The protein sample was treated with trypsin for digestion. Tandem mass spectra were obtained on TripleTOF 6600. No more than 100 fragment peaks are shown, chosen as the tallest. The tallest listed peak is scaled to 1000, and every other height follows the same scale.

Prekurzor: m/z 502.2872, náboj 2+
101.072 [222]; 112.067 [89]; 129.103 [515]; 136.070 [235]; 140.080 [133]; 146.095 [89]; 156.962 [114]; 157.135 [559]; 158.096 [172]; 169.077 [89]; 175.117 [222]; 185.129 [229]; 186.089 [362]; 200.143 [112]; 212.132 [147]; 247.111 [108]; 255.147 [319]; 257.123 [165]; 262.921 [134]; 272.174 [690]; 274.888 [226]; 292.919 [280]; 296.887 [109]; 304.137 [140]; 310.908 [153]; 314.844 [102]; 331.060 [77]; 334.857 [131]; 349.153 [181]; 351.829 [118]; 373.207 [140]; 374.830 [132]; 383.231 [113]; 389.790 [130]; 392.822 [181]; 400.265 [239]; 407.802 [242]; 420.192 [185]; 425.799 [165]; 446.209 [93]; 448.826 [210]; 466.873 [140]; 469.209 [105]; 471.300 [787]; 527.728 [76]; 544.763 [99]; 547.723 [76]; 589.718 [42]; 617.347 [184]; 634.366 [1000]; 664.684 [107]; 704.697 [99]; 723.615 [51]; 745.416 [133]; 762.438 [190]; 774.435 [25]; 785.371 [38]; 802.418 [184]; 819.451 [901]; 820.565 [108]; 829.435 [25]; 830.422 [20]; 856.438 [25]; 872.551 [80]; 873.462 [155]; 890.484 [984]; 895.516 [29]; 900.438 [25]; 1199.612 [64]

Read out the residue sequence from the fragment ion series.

The precursor at m/z 502.2872 with charge 2+ has a neutral mass of 1002.560 Da.

Starting from water plus a proton (19.018), the y series reads from the C-terminus:
y1 175.117: +156.099 = R
y2 272.174: +97.057 = P
y3 400.265: +128.091 = K
y4 471.300: +71.035 = A
y5 634.366: +163.066 = Y
y6 762.438: +128.072 = Q
y7 819.451: +57.013 = G
y8 890.484: +71.033 = A
Last y ion to whole peptide (MH+): 113.08 = L/I

matched_peptide = IAGQYAKPR; calculated_mass = 1002.561 Da. The ladders do not distinguish L from I.

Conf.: 0.99
What each peak is: 101.072 = imm Q, 157.135 = a2, 158.096 = y1-NH3, 175.117 = y1, 185.129 = b2, 186.089 = GQ internal, 255.147 = y2-NH3, 257.123 = AGQ internal, 272.174 = y2, 349.153 = GQY internal, 373.207 = y6-NH3 2+, 400.265 = y3, 471.300 = y4, 617.347 = y5-NH3, 634.366 = y5, 762.438 = y6, 802.418 = y7-NH3, 819.451 = y7, 873.462 = y8-NH3, 890.484 = y8